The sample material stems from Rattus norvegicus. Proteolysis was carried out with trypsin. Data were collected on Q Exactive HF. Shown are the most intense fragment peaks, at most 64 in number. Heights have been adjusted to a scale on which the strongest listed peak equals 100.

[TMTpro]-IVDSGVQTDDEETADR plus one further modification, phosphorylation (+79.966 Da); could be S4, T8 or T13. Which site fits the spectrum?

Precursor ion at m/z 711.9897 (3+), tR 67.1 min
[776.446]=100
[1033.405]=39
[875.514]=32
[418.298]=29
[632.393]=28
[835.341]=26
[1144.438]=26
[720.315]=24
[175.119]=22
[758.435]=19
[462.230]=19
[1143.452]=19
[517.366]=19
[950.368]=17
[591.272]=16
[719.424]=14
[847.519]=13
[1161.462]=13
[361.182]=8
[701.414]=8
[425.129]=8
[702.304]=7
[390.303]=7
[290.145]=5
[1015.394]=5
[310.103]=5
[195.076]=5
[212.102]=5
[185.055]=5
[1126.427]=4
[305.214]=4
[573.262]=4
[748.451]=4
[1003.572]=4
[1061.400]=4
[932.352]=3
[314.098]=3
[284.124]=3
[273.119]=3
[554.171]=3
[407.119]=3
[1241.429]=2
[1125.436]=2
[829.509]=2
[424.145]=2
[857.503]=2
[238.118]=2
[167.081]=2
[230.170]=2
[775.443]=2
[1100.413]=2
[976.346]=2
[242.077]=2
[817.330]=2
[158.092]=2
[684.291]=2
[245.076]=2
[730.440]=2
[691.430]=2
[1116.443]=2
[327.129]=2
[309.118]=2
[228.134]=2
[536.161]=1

Placement on T8 fits b4 at 719.424, b5 at 776.446 and b6 at 875.514; placement on S4 does not. The site that agrees with y4 at 462.230, y6 at 720.315 and y7 at 835.341 is T8 and not T13. The site is T8, that is, [TMTpro]-IVDSGVQT[Phospho]DDEETADR.

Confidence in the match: 99%
Peak identities:
m/z 175.119: y1
m/z 290.145: y2
m/z 361.182: y3
m/z 462.230: y4
m/z 591.272: y5
m/z 720.315: y6
m/z 835.341: y7
m/z 950.368: y8
m/z 418.298: b1
m/z 517.366: b2
m/z 632.393: b3
m/z 719.424: b4
m/z 776.446: b5
m/z 875.514: b6
m/z 1003.572: b7
m/z 158.092: y1-NH3
m/z 273.119: y2-NH3
m/z 573.262: y5-H2O
m/z 702.304: y6-H2O
m/z 817.330: y7-H2O
m/z 932.352: y8-H2O
m/z 1033.405: y9-H3PO4
m/z 1161.462: y10-H3PO4
m/z 1241.429: y10-H2O
m/z 701.414: b4-H2O
m/z 758.435: b5-H2O
m/z 857.503: b6-H2O
m/z 390.303: a1
m/z 691.430: a4
m/z 748.451: a5
m/z 847.519: a6
m/z 228.134: internal-VQ
m/z 245.076: internal-DE
m/z 305.214: whole tag